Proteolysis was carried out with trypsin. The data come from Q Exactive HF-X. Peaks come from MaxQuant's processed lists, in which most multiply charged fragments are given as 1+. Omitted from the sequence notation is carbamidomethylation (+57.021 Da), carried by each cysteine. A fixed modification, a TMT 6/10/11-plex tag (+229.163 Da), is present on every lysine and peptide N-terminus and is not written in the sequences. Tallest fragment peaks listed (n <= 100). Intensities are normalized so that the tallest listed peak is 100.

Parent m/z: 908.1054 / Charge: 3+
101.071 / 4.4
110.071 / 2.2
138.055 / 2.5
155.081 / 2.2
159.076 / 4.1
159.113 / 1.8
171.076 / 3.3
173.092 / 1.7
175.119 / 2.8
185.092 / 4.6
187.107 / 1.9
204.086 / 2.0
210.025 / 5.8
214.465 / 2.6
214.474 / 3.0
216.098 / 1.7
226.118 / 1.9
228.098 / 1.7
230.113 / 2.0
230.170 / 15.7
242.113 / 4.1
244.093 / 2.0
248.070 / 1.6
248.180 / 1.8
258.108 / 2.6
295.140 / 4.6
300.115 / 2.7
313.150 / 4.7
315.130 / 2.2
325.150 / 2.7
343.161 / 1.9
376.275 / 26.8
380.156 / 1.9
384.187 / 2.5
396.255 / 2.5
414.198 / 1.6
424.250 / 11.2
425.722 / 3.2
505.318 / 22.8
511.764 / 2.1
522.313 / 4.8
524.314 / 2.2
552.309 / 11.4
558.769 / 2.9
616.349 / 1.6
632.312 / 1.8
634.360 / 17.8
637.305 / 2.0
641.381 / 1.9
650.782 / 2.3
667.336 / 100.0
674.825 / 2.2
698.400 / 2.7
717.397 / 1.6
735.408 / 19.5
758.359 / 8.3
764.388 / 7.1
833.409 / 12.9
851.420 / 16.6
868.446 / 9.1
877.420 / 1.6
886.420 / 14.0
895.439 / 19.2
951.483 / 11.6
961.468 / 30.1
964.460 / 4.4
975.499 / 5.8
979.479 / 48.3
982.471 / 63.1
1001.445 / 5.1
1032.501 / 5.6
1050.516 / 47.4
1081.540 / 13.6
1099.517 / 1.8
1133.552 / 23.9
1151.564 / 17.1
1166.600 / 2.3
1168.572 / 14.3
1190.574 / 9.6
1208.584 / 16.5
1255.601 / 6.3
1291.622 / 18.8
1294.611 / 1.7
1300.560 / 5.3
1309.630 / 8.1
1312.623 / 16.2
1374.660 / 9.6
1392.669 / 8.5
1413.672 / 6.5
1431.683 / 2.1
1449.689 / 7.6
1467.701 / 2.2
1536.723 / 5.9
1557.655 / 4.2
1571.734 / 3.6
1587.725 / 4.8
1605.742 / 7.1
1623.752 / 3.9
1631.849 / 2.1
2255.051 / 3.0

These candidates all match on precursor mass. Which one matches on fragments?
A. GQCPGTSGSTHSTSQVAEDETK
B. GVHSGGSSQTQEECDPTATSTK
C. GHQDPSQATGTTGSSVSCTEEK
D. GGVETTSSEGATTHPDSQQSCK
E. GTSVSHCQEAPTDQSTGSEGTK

C

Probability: 99%
Peaks accounted for:
y1 +K: 376.28
y2 +E: 505.32
y3 +E: 634.36
y4 +T: 735.41
y5 +C: 895.44
y6 +S: 982.47
y7 +V: 1081.54
y8 +S: 1168.57
y9 +S: 1255.60
y10 +G: 1312.62
y11 +T: 1413.67
y13 +GT: 1571.73
b2 +GH: 424.25
b3 +Q: 552.31
b4 +D: 667.34
b5 +P: 764.39
b6 +S: 851.42
b7 +Q: 979.48
b8 +A: 1050.52
b9 +T: 1151.56
b10 +G: 1208.58
b11 +T: 1309.63
b13 +TG: 1467.70
y3-H2O: 616.35
y4-H2O: 717.40
y5-H2O: 877.42
y6-H2O: 964.46
y10-H2O: 1294.61
b6-H2O: 833.41
b7-H2O: 961.47
b8-H2O: 1032.50
b9-H2O: 1133.55
b10-H2O: 1190.57
b11-H2O: 1291.62
b12-H2O: 1392.67
b13-H2O: 1449.69
b14-H2O: 1536.72
b15-H2O: 1623.75
a2: 396.26
a3: 524.31
a7: 951.48
internal-AT-H2O: 155.08
internal-TG: 159.08
internal-SV-CO: 159.11
internal-AT: 173.09
internal-PS: 185.09
internal-SV: 187.11
internal-SQ: 216.10
internal-ATG: 230.11
internal-QD: 244.09
internal-SC: 248.07
internal-PSQ-H2O: 295.14
internal-PSQ: 313.15
internal-PSQA: 384.19
immonium Q: 101.07
immonium H: 110.07
whole tag: 230.17